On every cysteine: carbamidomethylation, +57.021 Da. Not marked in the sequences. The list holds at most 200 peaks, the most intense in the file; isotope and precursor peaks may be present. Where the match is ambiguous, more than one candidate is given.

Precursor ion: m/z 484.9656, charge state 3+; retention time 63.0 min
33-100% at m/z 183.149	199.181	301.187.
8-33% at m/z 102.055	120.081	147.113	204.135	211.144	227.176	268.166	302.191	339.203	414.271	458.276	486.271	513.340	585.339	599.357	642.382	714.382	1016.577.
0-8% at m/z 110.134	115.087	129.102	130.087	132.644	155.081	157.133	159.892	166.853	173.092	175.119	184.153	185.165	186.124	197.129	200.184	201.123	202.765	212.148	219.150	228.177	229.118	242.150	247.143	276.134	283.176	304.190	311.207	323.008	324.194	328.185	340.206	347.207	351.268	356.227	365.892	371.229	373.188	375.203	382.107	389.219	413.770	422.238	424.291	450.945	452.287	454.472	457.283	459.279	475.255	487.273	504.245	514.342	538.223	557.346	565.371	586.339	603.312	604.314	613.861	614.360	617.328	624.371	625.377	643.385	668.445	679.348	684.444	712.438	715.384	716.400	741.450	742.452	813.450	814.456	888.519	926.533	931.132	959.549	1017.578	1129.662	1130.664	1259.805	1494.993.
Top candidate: IIPIGAFVEVLPGK (confident)
Calculated mass: 1451.8752 Da; Explained intensity: 83%; Bond coverage: 12 of 13; Source protein: Polyribonucleotide nucleotidyltransferase (pnp, P72659); Position in protein: 643-656; Protein's organism: Synechocystis sp.; Precursor neutral mass: 1451.875 Da
Ion assignments:
147.113  y1
204.135  y2
301.187  y3
414.271  y4
513.340  y5
642.382  y6
741.450  y7
371.229  y7 2+
888.519  y8
959.549  y9
1016.577  y10
1129.662  y11
613.861  y12 2+
227.176  b2
565.371  b6
712.438  b7
129.102  y1-H2O
130.087  y1-NH3
186.124  y2-H2O
283.176  y3-H2O
624.371  y6-H2O
199.181  a2
684.444  a7
155.081  internal PG
183.149  internal IP-CO
201.123  internal VE-CO
211.144  internal IP
219.150  internal FV-CO
229.118  internal VE
242.150  internal IGA
247.143  internal FV
268.166  internal PIG
276.134  internal GAF
328.185  internal VEV
339.203  internal PIGA
375.203  internal GAFV
389.219  internal IGAF
475.255  internal FVEV
486.271  internal PIGAF
585.339  internal PIGAFV
102.055  imm(E)
120.081  imm(F)
184.153  internal IP-CO isotope
200.184  a2 isotope
212.148  internal IP isotope
228.177  b2 isotope
302.191  y3 isotope
340.206  internal PIGA isotope
487.273  internal PIGAF isotope
514.342  y5 isotope
586.339  internal PIGAFV isotope
625.377  y6-H2O isotope
643.385  y6 isotope
742.452  y7 isotope
1017.578  y10 isotope
1130.664  y11 isotope

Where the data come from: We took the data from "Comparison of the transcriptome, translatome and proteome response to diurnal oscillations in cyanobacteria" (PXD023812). Sample origin: Synechocystis sp. PCC 6803 substr. GT-I. Recorded for this sample: strain: PCC 6803 substrain GT-I; material: cells; medium: BG-11; setting: turbidostat photobioreactor, artificial day-night light regime, 7% CO2. Peptides were produced with trypsin as the protease. Tandem mass spectra were obtained on Q Exactive HF by means of HCD fragmentation.